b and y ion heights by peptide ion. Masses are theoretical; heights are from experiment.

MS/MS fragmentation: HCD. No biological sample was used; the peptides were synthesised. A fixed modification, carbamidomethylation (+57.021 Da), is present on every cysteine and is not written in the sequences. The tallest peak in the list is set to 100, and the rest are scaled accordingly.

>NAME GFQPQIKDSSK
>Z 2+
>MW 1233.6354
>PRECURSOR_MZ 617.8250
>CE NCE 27
m/z = 902.494 intensity = 100 ann = y(8)
m/z = 451.751 intensity = 22 ann = y(8)^2+
m/z = 205.097 intensity = 16 ann = b(2)
m/z = 333.156 intensity = 14 ann = b(3)
m/z = 321.177 intensity = 8 ann = y(3)
m/z = 564.299 intensity = 6 ann = y(5)
m/z = 515.780 intensity = 5 ann = y(9)^2+
m/z = 677.383 intensity = 5 ann = y(6)
m/z = 147.113 intensity = 4 ann = y(1)
m/z = 914.473 intensity = 4 ann = b(8)
m/z = 436.204 intensity = 3 ann = y(4)
m/z = 805.441 intensity = 3 ann = y(7)
m/z = 1030.553 intensity = 3 ann = y(9)
m/z = 234.145 intensity = 2 ann = y(2)
m/z = 671.351 intensity = 2 ann = b(6)

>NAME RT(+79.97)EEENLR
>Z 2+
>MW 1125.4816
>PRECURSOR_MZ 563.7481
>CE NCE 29
m/z = 175.119 intensity = 100 ann = y(1)
m/z = 789.374 intensity = 92 ann = y(6)
m/z = 338.122 intensity = 64 ann = b(2)
m/z = 952.377 intensity = 53 ann = b(7)
m/z = 402.246 intensity = 42 ann = y(3)
m/z = 660.331 intensity = 42 ann = y(5)
m/z = 839.293 intensity = 32 ann = b(6)
m/z = 531.289 intensity = 30 ann = y(4)
m/z = 725.250 intensity = 22 ann = b(5)
m/z = 596.208 intensity = 20 ann = b(4)

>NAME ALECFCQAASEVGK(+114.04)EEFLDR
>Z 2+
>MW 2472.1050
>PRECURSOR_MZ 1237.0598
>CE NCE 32
m/z = 1107.543 intensity = 100 ann = y(8)
m/z = 1493.723 intensity = 83 ann = y(12)
m/z = 1422.686 intensity = 81 ann = y(11)
m/z = 1564.760 intensity = 62 ann = y(13)
m/z = 1206.611 intensity = 46 ann = y(9)
m/z = 175.119 intensity = 36 ann = y(1)
m/z = 808.384 intensity = 35 ann = y(6)
m/z = 550.298 intensity = 30 ann = y(4)
m/z = 1335.654 intensity = 30 ann = y(10)
m/z = 679.341 intensity = 23 ann = y(5)
m/z = 185.128 intensity = 22 ann = b(2)
m/z = 1692.819 intensity = 21 ann = y(14)
m/z = 474.202 intensity = 19 ann = b(4)
m/z = 980.396 intensity = 18 ann = b(8)
m/z = 403.230 intensity = 17 ann = y(3)
m/z = 1852.849 intensity = 16 ann = y(15)
m/z = 1050.521 intensity = 15 ann = y(7)
m/z = 290.146 intensity = 14 ann = y(2)
m/z = 314.171 intensity = 13 ann = b(3)
m/z = 909.359 intensity = 12 ann = b(7)
m/z = 621.270 intensity = 11 ann = b(5)
m/z = 781.301 intensity = 6 ann = b(6)

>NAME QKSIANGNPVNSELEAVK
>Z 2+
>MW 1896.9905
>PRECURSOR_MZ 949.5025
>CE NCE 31
m/z = 1085.584 intensity = 100 ann = y(10)
m/z = 317.218 intensity = 33 ann = y(3)
m/z = 889.463 intensity = 25 ann = y(8)
m/z = 813.421 intensity = 22 ann = b(8)
m/z = 1256.648 intensity = 22 ann = y(12)
m/z = 147.113 intensity = 21 ann = y(1)
m/z = 1441.728 intensity = 21 ann = y(14)
m/z = 446.261 intensity = 19 ann = y(4)
m/z = 344.193 intensity = 18 ann = b(3)
m/z = 246.181 intensity = 16 ann = y(2)
m/z = 559.345 intensity = 15 ann = y(5)
m/z = 1199.627 intensity = 10 ann = y(11)
m/z = 257.161 intensity = 7 ann = b(2)
m/z = 775.420 intensity = 7 ann = y(7)
m/z = 1641.844 intensity = 7 ann = y(16)
m/z = 885.473 intensity = 6 ann = y(17)^2+
m/z = 457.277 intensity = 4 ann = b(4)

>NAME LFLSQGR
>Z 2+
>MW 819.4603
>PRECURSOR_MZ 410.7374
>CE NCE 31
m/z = 560.315 intensity = 100 ann = y(5)
m/z = 447.231 intensity = 45 ann = y(4)
m/z = 707.383 intensity = 29 ann = y(6)
m/z = 261.160 intensity = 18 ann = b(2)
m/z = 175.119 intensity = 7 ann = y(1)
m/z = 360.199 intensity = 5 ann = y(3)
m/z = 232.140 intensity = 3 ann = y(2)

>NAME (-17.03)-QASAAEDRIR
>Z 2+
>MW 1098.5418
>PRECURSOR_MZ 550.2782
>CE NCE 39
m/z = 175.119 intensity = 100 ann = y(1)
m/z = 341.146 intensity = 81 ann = b(4)
m/z = 270.108 intensity = 79 ann = b(3)
m/z = 288.203 intensity = 31 ann = y(2)
m/z = 812.353 intensity = 25 ann = b(8)
m/z = 412.183 intensity = 21 ann = b(5)
m/z = 459.244 intensity = 21 ann = y(8)^2+
m/z = 415.728 intensity = 19 ann = y(7)^2+
m/z = 380.209 intensity = 17 ann = y(6)^2+
m/z = 444.304 intensity = 17 ann = y(3)
m/z = 183.076 intensity = 12 ann = b(2)
m/z = 344.690 intensity = 6 ann = y(5)^2+
m/z = 559.331 intensity = 6 ann = y(4)
m/z = 925.437 intensity = 6 ann = b(9)
m/z = 688.374 intensity = 4 ann = y(5)
m/z = 759.411 intensity = 4 ann = y(6)
m/z = 494.762 intensity = 2 ann = y(9)^2+

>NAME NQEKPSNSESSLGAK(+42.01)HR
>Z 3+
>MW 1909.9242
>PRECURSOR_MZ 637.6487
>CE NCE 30
m/z = 610.342 intensity = 100 ann = y(5)
m/z = 706.350 intensity = 74 ann = y(13)^2+
m/z = 243.109 intensity = 32 ann = b(2)
m/z = 897.490 intensity = 31 ann = y(8)
m/z = 723.426 intensity = 26 ann = y(6)
m/z = 834.919 intensity = 24 ann = y(15)^2+
m/z = 810.458 intensity = 23 ann = y(7)
m/z = 770.397 intensity = 20 ann = y(14)^2+
m/z = 553.320 intensity = 17 ann = y(4)
m/z = 449.249 intensity = 16 ann = y(8)^2+
m/z = 175.119 intensity = 12 ann = y(1)
m/z = 305.675 intensity = 12 ann = y(5)^2+
m/z = 482.283 intensity = 12 ann = y(3)
m/z = 362.217 intensity = 11 ann = y(6)^2+
m/z = 372.151 intensity = 11 ann = b(3)
m/z = 312.178 intensity = 10 ann = y(2)
m/z = 405.733 intensity = 10 ann = y(7)^2+
m/z = 507.728 intensity = 8 ann = b(9)^2+
m/z = 1014.449 intensity = 7 ann = b(9)
m/z = 614.307 intensity = 6 ann = y(11)^2+
m/z = 1188.513 intensity = 6 ann = b(11)
m/z = 1026.533 intensity = 4 ann = y(9)
m/z = 443.207 intensity = 3 ann = b(8)^2+
m/z = 557.286 intensity = 3 ann = y(10)^2+
m/z = 657.823 intensity = 3 ann = y(12)^2+
m/z = 798.374 intensity = 3 ann = b(7)
m/z = 1101.481 intensity = 2 ann = b(10)

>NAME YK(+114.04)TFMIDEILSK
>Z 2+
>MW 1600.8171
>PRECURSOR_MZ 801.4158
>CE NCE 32
m/z = 1196.623 intensity = 100 ann = y(10)
m/z = 406.208 intensity = 56 ann = b(2)
m/z = 1095.575 intensity = 54 ann = y(9)
m/z = 234.145 intensity = 46 ann = y(2)
m/z = 347.229 intensity = 39 ann = y(3)
m/z = 948.507 intensity = 37 ann = y(8)
m/z = 147.113 intensity = 27 ann = y(1)
m/z = 507.256 intensity = 27 ann = b(3)
m/z = 704.383 intensity = 27 ann = y(6)
m/z = 817.467 intensity = 27 ann = y(7)
m/z = 589.356 intensity = 21 ann = y(5)
m/z = 460.313 intensity = 19 ann = y(4)
m/z = 1142.519 intensity = 13 ann = b(8)
m/z = 785.365 intensity = 10 ann = b(5)

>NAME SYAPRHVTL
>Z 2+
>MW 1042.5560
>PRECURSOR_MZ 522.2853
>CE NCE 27
m/z = 722.431 intensity = 100 ann = y(6)
m/z = 251.103 intensity = 76 ann = b(2)
m/z = 456.738 intensity = 76 ann = b(8)^2+
m/z = 793.468 intensity = 69 ann = y(7)
m/z = 233.150 intensity = 50 ann = y(2)
m/z = 811.421 intensity = 50 ann = b(7)
m/z = 397.238 intensity = 48 ann = y(7)^2+
m/z = 406.214 intensity = 44 ann = b(7)^2+
m/z = 712.353 intensity = 44 ann = b(6)
m/z = 322.140 intensity = 26 ann = b(3)
m/z = 361.719 intensity = 23 ann = y(6)^2+
m/z = 356.680 intensity = 17 ann = b(6)^2+
m/z = 478.769 intensity = 11 ann = y(8)^2+
m/z = 132.102 intensity = 4 ann = y(1)
m/z = 575.294 intensity = 4 ann = b(5)
m/z = 625.378 intensity = 4 ann = y(5)
m/z = 469.277 intensity = 3 ann = y(4)
m/z = 912.469 intensity = 3 ann = b(8)
m/z = 332.218 intensity = 2 ann = y(3)
m/z = 956.531 intensity = 1 ann = y(8)

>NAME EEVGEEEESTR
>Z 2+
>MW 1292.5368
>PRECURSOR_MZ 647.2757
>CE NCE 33
m/z = 936.391 intensity = 100 ann = y(8)
m/z = 259.092 intensity = 59 ann = b(2)
m/z = 750.326 intensity = 43 ann = y(6)
m/z = 1035.459 intensity = 36 ann = y(9)
m/z = 621.284 intensity = 32 ann = y(5)
m/z = 363.199 intensity = 19 ann = y(3)
m/z = 492.241 intensity = 17 ann = y(4)
m/z = 879.369 intensity = 16 ann = y(7)
m/z = 175.119 intensity = 10 ann = y(1)
m/z = 518.233 intensity = 9 ann = y(9)^2+
m/z = 276.167 intensity = 4 ann = y(2)
m/z = 358.161 intensity = 4 ann = b(3)
m/z = 415.182 intensity = 3 ann = b(4)
m/z = 544.225 intensity = 2 ann = b(5)